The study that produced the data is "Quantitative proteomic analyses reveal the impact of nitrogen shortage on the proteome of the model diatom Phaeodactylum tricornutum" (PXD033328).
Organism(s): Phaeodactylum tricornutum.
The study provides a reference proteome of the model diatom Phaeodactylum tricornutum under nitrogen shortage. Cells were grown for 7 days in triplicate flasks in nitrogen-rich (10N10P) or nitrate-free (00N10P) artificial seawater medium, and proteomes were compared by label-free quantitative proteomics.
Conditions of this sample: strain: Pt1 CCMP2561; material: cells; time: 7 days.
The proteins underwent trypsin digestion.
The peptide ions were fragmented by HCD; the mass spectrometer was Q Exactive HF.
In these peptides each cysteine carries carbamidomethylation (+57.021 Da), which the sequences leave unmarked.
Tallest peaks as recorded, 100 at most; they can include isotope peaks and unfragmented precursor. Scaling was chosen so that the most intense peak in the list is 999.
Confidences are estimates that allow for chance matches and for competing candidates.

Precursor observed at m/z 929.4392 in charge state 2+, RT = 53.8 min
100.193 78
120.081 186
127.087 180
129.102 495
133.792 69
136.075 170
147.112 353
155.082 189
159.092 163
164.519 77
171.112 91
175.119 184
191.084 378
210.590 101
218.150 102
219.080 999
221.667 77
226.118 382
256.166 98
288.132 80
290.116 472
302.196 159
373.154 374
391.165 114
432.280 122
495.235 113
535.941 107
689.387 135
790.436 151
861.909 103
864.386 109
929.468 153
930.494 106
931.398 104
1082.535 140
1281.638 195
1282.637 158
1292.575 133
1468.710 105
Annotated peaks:
219.08	b2
129.10	y1-18
290.12	b3
226.12	b3-64
191.08	a2
373.15	b4-18
147.11	y1
1281.64	y11
155.08	b2-64
136.08	Imm-Y
159.09	Imm-W
1282.64	y11 isotope
790.44	y7
1082.54	y9
689.39	y6
432.28	y4
391.17	b4
218.15	y2
288.13	int. TW
Hits:
1. M(ox)AATWAQYETQETLAK (99%)
Modifications: oxidation on M1 | Formula: C81H124N20O28S | Calculated mass: 1856.8615 Da | Explained intensity: 69% | Bonds covered: 10 of 15 | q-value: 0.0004 | Source protein: phosphoenolpyruvate carboxylase (ptpepc2, F1SXA2) | Position in protein: 677-692 | Neutral mass: 1856.864 Da | Order not fixed by the main ion series: M1-A2, A6-Q7, Y8-E9, Q11-E12, T13-L14